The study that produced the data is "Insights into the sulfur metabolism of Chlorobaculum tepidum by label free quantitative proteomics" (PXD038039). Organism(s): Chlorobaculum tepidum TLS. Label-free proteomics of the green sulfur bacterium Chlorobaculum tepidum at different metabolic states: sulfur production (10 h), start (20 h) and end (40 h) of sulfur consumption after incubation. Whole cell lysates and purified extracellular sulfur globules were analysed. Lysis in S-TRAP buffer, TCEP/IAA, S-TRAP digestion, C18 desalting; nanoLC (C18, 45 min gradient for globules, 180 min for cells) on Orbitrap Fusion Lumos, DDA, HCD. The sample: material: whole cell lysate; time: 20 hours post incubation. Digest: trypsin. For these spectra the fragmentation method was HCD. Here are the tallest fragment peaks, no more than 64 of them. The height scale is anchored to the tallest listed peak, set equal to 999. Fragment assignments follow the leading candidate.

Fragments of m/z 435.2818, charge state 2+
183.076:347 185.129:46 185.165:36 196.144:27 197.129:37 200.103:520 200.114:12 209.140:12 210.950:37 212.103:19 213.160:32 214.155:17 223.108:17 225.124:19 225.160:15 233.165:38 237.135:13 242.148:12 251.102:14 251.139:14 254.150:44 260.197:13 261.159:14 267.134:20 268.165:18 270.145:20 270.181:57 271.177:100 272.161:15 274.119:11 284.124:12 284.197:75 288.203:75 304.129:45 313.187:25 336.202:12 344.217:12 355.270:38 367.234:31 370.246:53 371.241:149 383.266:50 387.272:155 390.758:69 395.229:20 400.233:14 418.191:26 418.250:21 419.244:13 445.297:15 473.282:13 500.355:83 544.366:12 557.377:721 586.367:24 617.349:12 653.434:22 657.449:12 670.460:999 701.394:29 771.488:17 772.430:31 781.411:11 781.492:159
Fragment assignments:
670.46: y6
557.38: y5
200.10: b2
183.08: b2-NH3
781.49: y7-NH3
387.27: y3
271.18: y2-NH3
500.36: y4
288.20: y2
284.20: LGI internal
270.18: GIV internal
370.25: y3-NH3
383.27: LGIV internal
185.17: IV-CO internal
213.16: IV internal
313.19: b3
653.43: y6-NH3
214.16: QL-CO internal
242.15: QL internal
Likeliest peptide: AQLGIVLR (high)
PTMs: none; Molecular formula: C39H72N12O10; Calculated monoisotopic mass: 868.5494 Da; Explained intensity: 76%; Protein: DUF1015 domain-containing protein (CT0137, Q8KG31); Residues: 379-386; Protein's organism: Chlorobaculum tepidum; Neutral mass: 868.549 Da; Residues whose order the peaks leave open: A1-Q2, L7-R8